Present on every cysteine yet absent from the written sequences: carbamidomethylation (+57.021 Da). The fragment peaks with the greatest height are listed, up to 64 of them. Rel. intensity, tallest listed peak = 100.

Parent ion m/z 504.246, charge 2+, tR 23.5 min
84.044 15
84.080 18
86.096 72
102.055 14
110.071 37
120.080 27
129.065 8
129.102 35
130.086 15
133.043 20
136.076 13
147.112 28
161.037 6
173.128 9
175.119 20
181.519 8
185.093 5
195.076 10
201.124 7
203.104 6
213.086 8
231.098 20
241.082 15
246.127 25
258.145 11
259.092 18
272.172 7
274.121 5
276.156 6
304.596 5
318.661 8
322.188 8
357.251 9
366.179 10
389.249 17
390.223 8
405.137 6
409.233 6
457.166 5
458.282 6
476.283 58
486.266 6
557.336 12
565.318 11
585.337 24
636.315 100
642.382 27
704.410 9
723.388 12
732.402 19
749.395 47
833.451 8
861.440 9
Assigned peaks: immonium E-H2O (84.044) | immonium L/I (86.096) | a1 (102.055) | immonium C(cam) (133.043) | y1 (175.119) | a2 (231.098) | b2-H2O (241.082) | int IC-CO (246.127) | b2 (259.092) | int IC (274.121) | y5++ (318.661) | y3 (389.249) | y4 (476.283) | y5 (636.315) | y6 (749.395)
Best match: EEICSTIR
Confidence: very strong, 99%
Chemical formula: C40H70N12O16S
Monoisotopic mass: 1006.4753 Da
Matched intensity: 49%
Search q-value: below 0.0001
Protein's organism: Toxoplasma gondii
Neutral mass: 1006.477 Da

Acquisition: The sample was obtained from Toxoplasma gondii ME49. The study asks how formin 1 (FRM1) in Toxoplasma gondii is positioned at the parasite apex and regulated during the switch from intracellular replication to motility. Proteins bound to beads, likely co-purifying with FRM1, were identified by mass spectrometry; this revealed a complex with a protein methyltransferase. Bead-bound proteins boiled in reducing buffer, partly separated on 12% Bis-Tris gel, Coomassie-stained, excised, reduced, alkylated, trypsin-digested in gel; 2 h C18 nanoLC on Orbitrap Eclipse, data-dependent HCD MS2. Sample conditions: strain: ME49; extract: in-gel tryptic digest. Digestion protease: trypsin. Instrument = Orbitrap Eclipse.